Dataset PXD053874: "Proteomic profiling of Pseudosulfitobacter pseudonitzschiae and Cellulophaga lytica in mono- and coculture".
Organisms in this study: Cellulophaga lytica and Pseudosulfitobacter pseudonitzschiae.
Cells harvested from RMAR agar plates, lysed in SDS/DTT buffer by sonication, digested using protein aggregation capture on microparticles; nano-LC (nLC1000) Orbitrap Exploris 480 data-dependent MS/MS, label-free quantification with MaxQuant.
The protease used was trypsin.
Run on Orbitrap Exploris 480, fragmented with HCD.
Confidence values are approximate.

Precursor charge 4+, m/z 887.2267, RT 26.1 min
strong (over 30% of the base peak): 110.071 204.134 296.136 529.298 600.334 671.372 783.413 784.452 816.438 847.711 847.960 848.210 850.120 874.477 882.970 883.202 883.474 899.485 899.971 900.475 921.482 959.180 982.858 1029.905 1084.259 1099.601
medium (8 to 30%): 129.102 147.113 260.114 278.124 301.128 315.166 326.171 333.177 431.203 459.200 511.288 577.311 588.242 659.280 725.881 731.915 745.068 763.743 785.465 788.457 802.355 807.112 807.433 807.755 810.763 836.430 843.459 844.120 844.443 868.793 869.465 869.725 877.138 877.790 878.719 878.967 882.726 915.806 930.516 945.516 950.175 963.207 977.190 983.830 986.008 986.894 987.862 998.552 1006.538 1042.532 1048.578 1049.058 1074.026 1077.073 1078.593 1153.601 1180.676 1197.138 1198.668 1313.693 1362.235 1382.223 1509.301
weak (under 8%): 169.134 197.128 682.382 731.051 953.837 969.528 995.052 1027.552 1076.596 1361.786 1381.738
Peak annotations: {"y_1 +K": 147.113, "y_2 +G": 204.134, "y_3 +E": 333.177, "y_5 +PV": 529.298, "y_6 +A": 600.334, "y_7 +A": 671.372, "y_8 +I": 784.452, "y_9 +D": 899.485, "y_10 +V": 998.552, "y_11 +T": 1099.601, "y_12 +V": 1198.668, "y_13 +D": 1313.693, "y_14(2+) +H": 725.881, "y_17(2+) +KGY": 899.971, "y_19(2+) +GD": 986.008, "y_20(2+) +I": 1042.532, "y_23(2+) +PLV": 1197.138, "y_27(3+)": 963.207, "y_28(3+) +A": 986.894, "y_29(3+) +E": 1029.905, "y_30(3+) +Y": 1084.259, "y_31(4+) +H": 847.711, "y_32(4+) +S": 869.465, "b_3 +ASH": 296.136, "b_4 +Y": 459.200, "b_5 +E": 588.242, "b_6 +A": 659.280, "b_10": 1153.601, "b_10(2+)": 577.311, "b_12(2+) +PL": 682.382, "b_13(2+) +V": 731.915, "b_14(2+) +I": 788.457, "b_16(2+) +GD": 874.477, "b_19(2+) +KGY": 1048.578, "b_20(3+) +H": 745.068, "b_21(3+) +D": 783.413, "b_22(3+) +V": 816.438, "b_23(3+) +T": 850.120, "b_25(2+) +VD": 1381.738, "b_25(3+)": 921.482, "b_26(3+) +I": 959.180, "b_27(3+) +A": 982.858, "b_28(2+) +A": 1509.301, "b_28(3+)": 1006.538, "y_1-H2O": 129.102, "y_3-H2O": 315.166, "y_5-H2O": 511.288, "y_12-H2O": 1180.676, "b_3-H2O": 278.124, "a_4": 431.203, "prec-H2O(4+)": 882.726, "prec-NH3(4+)": 882.970, "int PV-CO": 169.134, "int PV": 197.128, "int HY": 301.128, "int PVE": 326.171, "immonium H": 110.071, "y_31(4+)+i": 847.960, "y_31(4+)+2i": 848.210, "y_17(2+)+i": 900.475}
Shortlist:
1. ASHYEAPIRKPLVIGDKGYHDVTVDIAAPVEGK: confident
Molecular formula: C160H253N43O48
Precursor error: +2.8 ppm
Explained intensity: 78%
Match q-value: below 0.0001